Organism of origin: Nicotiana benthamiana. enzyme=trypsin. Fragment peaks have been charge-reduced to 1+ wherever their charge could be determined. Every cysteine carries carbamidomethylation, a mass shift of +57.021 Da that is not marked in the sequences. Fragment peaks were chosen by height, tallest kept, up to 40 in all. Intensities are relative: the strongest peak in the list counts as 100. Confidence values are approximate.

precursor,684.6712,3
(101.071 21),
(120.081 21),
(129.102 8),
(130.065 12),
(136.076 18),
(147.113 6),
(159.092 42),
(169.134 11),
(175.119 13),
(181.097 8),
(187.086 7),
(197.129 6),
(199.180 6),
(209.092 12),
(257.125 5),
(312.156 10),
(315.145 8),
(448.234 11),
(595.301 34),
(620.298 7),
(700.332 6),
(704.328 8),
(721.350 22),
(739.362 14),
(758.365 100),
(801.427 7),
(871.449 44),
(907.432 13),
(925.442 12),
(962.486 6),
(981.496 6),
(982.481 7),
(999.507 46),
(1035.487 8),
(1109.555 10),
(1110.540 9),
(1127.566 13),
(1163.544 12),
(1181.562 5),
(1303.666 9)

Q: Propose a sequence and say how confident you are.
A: QPPVDTTWQQIYFCLR
ID confidence: very strong

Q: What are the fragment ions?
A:
758.365  y5
999.507  y7
871.449  y6
159.092  imm W
595.301  y4
721.350  b7-18
101.071  a1
120.081  imm F
136.076  imm Y
739.362  b7
907.432  b8-18
175.119  y1
1127.566  y8
925.442  b8
209.092  b2-17
1163.544  b10-18
448.234  y3
169.134  int PV-28
312.156  int PVD
1110.540  y8-17
315.145  int WQ
1035.487  b9-18
982.481  y7-17
620.298  b6-18
197.129  int PV
700.332  int PVDTTW
1181.562  b10
257.125  int QQ

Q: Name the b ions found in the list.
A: b7, b8 and b10.

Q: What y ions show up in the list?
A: y1, y3, y4, y5, y6, y7 and y8.

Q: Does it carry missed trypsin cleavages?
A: Missed sites: 0.